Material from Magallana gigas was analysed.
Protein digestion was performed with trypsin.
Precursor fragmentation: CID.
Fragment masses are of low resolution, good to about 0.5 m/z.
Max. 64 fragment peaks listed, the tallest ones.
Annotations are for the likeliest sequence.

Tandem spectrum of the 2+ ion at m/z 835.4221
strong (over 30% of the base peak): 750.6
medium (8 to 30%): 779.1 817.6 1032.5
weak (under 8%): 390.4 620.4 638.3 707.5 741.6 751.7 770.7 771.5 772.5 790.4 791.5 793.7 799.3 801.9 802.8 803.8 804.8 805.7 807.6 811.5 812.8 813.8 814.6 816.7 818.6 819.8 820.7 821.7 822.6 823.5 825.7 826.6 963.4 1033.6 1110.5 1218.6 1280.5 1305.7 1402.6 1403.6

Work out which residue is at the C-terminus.
Lysine (K)

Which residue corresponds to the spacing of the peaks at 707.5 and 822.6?
The match is aspartate (D): gap 115.1, residue mass 115.0.

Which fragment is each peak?
390.4 [y4] | 707.5 [y7] | 822.6 [y8] | 1032.5 [y10] | 1218.6 [y12] | 1402.6 [y14] | 750.6 [y15++] | 779.1 [y16++] | 638.3 [b7] | 1280.5 [b13] | 741.6 [y15-H2O++] | 620.4 [b7-H2O] | 823.5 [y8 isotope] | 1033.6 [y10 isotope] | 1403.6 [y14 isotope]

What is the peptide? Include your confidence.
IGPPSGEPIDTTDSGVK
Confidence: 99%

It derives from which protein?
Filamin-C (CGI_10003521, K1PW06), residues 1501 to 1517.

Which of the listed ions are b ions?
b7 and b13.